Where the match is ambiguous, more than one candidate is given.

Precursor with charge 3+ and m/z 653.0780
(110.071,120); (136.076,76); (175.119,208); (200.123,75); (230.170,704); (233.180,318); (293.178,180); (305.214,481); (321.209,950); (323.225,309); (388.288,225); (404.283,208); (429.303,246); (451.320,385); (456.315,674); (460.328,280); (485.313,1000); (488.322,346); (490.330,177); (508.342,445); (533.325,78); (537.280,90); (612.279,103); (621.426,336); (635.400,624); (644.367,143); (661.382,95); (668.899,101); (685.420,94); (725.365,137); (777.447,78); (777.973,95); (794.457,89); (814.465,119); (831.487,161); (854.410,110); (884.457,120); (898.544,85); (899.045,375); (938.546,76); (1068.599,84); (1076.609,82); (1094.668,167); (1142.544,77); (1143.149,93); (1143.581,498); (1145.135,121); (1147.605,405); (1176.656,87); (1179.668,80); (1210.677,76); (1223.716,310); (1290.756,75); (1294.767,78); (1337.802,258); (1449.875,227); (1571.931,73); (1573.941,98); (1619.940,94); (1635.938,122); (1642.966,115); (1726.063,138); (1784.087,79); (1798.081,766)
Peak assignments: 451.320 y1 +K(tmtpro), 508.342 y2 +G, 621.426 y3 +I, 404.283 b1 +(tmtpro)-V, 533.325 b2 +E, 1094.668 b4 +K(tmtpro)E, 1223.716 b5 +E, 668.899 b6²⁺ +I, 1449.875 b7 +I, 490.330 y2-H2O, 305.214 tag ion
Matches: {"(tmtpro)-VEK(tmtpro)EEIIGK(tmtpro)": "99%"}
Modifications: a TMTpro tag on the N-terminus, a TMTpro tag on K3 and a TMTpro tag on K9; Chemical formula: C70[13C]21H156N14[15N]6O25; Mass error: +2.3 ppm; Matched intensity: 20%; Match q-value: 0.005

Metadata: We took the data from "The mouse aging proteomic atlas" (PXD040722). The sample is from Mus musculus. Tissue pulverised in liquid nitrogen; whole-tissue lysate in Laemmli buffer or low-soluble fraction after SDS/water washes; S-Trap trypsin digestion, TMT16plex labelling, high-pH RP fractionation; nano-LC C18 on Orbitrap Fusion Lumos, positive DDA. Recorded for this sample: strain: C57BL/6J; genotype: wild type; mixed in run: ages 6, 15, 24 and 30 months. Protease for the digest: trypsin. Mass spectrometer used: Orbitrap Fusion Lumos.